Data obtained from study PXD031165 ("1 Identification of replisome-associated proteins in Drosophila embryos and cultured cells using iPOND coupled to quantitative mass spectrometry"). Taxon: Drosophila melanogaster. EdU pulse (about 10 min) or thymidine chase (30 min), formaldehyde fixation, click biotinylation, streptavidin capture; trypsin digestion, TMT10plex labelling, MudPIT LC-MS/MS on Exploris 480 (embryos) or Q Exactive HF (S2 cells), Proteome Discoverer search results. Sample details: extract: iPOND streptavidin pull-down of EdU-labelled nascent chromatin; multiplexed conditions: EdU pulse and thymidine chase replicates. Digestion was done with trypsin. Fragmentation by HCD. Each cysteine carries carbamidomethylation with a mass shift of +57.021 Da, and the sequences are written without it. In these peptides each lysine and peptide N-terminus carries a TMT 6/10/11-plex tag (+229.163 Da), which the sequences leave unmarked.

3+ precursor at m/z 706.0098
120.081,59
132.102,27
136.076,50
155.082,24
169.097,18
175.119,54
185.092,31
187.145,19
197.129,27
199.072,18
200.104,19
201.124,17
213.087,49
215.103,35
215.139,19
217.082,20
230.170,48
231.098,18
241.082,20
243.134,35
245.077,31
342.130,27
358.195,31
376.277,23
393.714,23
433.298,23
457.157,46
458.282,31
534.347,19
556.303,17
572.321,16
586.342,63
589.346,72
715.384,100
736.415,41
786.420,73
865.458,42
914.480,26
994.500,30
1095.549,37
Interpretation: DLQEAQATALPDEDEEL (confidence 0.90)
Modifications: only the fixed ones | Molecular formula: C86[13C]4H143N20[15N]O37 | Theoretical neutral mass: 2115.0058 Da | Mass error: +0.8 ppm | Bonds covered: 6 of 16 | Observed mass: 2115.008 Da | Residues whose order the peaks leave open: D1-L2, A7-E16
Peak assignments: 132.102 -> y1 | 230.170 -> intact tag | 243.134 -> y2-H2O | 342.130 -> int PDE | 457.157 -> int PDED | 458.282 -> b2 | 586.342 -> b3 | 715.384 -> b4 | 786.420 -> b5 | 914.480 -> b6